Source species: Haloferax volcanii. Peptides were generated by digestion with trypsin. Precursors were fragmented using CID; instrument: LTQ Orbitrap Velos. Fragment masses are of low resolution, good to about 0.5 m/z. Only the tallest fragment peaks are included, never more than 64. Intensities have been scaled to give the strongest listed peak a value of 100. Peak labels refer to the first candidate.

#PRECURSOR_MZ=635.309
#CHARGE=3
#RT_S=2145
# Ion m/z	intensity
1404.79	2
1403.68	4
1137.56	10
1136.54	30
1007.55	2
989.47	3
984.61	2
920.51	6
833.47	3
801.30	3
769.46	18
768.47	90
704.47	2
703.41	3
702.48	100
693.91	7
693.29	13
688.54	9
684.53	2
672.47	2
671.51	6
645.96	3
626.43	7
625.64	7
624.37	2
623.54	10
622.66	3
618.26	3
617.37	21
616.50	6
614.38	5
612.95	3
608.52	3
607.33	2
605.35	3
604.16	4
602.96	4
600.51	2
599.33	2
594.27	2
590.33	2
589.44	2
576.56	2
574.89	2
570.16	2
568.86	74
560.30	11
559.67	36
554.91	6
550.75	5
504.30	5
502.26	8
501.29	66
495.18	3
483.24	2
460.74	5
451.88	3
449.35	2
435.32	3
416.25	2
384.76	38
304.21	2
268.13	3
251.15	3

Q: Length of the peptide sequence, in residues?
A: Number of residues: 18.

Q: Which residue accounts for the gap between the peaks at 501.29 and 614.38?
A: The distance between the peaks is 113.09, which fits the residue mass of leucine or isoleucine (L/I), 113.08.

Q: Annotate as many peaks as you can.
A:
m/z 501.29: y5
m/z 251.15: y5²⁺
m/z 614.38: y6
m/z 671.51: y7
m/z 768.47: y8
m/z 384.76: y8²⁺
m/z 449.35: y9²⁺
m/z 984.61: y10
m/z 304.21: b2
m/z 920.51: b8
m/z 460.74: b8²⁺
m/z 1007.55: b9
m/z 504.30: b9²⁺
m/z 1136.54: b10
m/z 568.86: b10²⁺
m/z 617.37: b11²⁺
m/z 645.96: b12²⁺
m/z 1403.68: b13
m/z 702.48: b13²⁺
m/z 989.47: b9-H2O
m/z 559.67: b10-H2O²⁺
m/z 693.29: b13-H2O²⁺
m/z 502.26: y5 isotope
m/z 672.47: y7 isotope
m/z 769.46: y8 isotope
m/z 1137.56: b10 isotope
m/z 1404.79: b13 isotope

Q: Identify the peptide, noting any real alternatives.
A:
* FRPSSESESEPGIPTAGR | high

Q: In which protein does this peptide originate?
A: CbtA family protein (G3A49_06865, A0A6C0URR0), residues 254 to 271; number of other genes with the same peptide: 1.

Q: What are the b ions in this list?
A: b2, b8, b9, b10, b11, b12 and b13.

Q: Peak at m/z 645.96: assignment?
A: The peak at m/z 645.96 belongs to b12²⁺, i.e. the first 12 residues (FRPSSESESEPG), charge 2+.